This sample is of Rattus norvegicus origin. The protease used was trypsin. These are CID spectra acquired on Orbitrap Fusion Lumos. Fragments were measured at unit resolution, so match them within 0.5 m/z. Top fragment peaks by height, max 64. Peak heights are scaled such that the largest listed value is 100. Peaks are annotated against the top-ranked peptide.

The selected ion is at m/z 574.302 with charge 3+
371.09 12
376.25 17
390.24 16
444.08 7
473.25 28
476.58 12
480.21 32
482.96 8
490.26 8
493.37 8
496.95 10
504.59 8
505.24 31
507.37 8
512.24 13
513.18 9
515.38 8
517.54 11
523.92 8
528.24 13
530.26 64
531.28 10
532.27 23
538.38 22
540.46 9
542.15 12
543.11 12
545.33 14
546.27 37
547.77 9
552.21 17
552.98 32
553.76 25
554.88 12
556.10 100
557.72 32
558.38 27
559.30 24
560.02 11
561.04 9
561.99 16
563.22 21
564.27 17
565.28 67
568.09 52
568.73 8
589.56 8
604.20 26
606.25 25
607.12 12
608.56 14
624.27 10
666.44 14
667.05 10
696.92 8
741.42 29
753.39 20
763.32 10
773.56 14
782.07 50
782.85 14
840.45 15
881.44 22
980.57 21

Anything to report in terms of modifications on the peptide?
The answer is yes: a TMT 6/10/11-plex tag on the N-terminus.

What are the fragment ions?
390.24: y3
505.24: y4
604.20: y5
741.42: y6
371.09: y6++
840.45: y7
558.38: y9++
606.25: b3
753.39: b4
881.44: b5
980.57: b6
666.44: b9++
490.26: b2-NH3
607.12: b3 iso1

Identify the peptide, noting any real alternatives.
[+229.1629]-YNVFQVHVDSQR
ID confidence: 99%
Other candidates: nothing close

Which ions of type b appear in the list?
b3, b4, b5, b6 and b9.